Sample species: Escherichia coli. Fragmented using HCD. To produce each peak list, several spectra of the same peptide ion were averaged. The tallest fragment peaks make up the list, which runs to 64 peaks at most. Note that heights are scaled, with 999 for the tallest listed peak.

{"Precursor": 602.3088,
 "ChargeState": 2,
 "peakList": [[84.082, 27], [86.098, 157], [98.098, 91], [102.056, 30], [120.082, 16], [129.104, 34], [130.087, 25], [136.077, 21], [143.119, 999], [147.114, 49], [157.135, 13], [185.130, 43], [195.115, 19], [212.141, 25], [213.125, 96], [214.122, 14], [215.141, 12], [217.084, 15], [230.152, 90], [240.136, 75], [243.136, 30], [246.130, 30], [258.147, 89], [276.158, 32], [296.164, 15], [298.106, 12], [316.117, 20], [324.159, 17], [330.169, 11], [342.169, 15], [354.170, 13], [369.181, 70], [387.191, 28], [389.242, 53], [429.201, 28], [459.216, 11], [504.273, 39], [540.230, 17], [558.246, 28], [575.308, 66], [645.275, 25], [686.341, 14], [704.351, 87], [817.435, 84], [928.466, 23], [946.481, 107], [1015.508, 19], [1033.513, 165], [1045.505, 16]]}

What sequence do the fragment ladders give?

The neutral mass calculated from the precursor m/z 602.3088 and charge 2+ is 1202.603 Da.

y ladder, starting at 19.018 for water plus a proton, read from the C-terminus:
y1 147.114: +128.096 = K
y2 276.158: +129.044 = E
y3 389.242: +113.084 = L/I
y4 504.273: +115.031 = D
y5 575.308: +71.035 = A
y6 704.351: +129.043 = E
y7 817.435: +113.084 = L/I
y8 946.481: +129.046 = E
y9 1033.513: +87.032 = S
Whole peptide (MH+) minus the last y ion: 170.10 = perhaps A + V, or G + L/I (order unknown)

b series, reading in from the N-terminus, initial value a proton (1.007):
b2 258.147: +257.140 = perhaps E + K, or R + T (order unknown)
b3 387.191: +129.044 = E
b(n) 928.466: +541.275 = a gap (residues unknown)
From the final b ion to the full peptide (MH+, water subtracted): 257.13 = perhaps A + W, or E + K, or R + T (order unknown)

The steps fix [170.10 Da]SELEADLEK, where a mass stands for residues that they leave open. L = Leu or Ile.

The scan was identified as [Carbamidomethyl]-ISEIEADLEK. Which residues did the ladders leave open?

- [Carbamidomethyl]-I: calculated 170.106, observed 170.10
Its calculated mass is 1202.603 Da, and the precursor gives 1202.603.

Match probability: 99%
Labelled peaks: 84.082 is imm(K-NH3), 86.098 is imm(L/I), 102.056 is imm(E), 129.104 is y1-H2O, 130.087 is y1-NH3, 143.119 is a1, 147.114 is y1, 215.141 is internal-EI-CO, 217.084 is internal-SE, 230.152 is a2, 240.136 is b2-H2O, 243.136 is internal-EI, 258.147 is b2, 276.158 is y2, 298.106 is internal-EAD-H2O, 316.117 is internal-EAD, 330.169 is internal-SEI, 369.181 is b3-H2O, 387.191 is b3, 389.242 is y3, 429.201 is internal-IEAD, 459.216 is internal-SEIE, 504.273 is y4, 575.308 is y5, 686.341 is y6-H2O, 704.351 is y6, 817.435 is y7, 928.466 is b8, 946.481 is y8, 1015.508 is y9-H2O, 1033.513 is y9